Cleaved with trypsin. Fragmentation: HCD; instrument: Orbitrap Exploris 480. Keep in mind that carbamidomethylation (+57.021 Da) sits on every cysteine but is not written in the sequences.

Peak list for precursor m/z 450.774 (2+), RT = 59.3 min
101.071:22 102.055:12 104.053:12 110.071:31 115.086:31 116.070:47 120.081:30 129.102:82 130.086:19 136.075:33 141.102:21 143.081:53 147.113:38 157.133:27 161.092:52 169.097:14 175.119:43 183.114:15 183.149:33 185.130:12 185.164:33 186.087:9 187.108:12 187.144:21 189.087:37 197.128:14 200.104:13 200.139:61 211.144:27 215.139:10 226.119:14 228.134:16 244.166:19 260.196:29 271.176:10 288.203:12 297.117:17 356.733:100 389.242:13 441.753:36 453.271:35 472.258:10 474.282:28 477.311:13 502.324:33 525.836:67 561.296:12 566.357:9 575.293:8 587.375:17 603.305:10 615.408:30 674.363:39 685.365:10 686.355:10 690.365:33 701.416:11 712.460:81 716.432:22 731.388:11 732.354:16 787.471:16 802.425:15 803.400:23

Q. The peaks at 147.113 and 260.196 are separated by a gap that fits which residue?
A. Gap 113.083: leucine or isoleucine (L/I), residue mass 113.084.

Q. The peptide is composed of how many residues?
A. Residues: 8.

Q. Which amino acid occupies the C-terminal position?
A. Lysine (K)

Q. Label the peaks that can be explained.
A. 147.11 = y1 +K, 260.20 = y2 +I, 389.24 = y3 +E, 502.32 = y4 +I, 615.41 = y5 +L, 712.46 = y6 +P, 356.73 = y6(2+), 189.09 = b2 +ST, 129.10 = y1-18, 130.09 = y1-17, 161.09 = a2, 453.27 = internal PLIE, 566.36 = internal PLIEI, 102.06 = Imm-E

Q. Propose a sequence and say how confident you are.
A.
- STPLIEIK	0.99

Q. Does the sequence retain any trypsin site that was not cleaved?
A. Zero missed sites.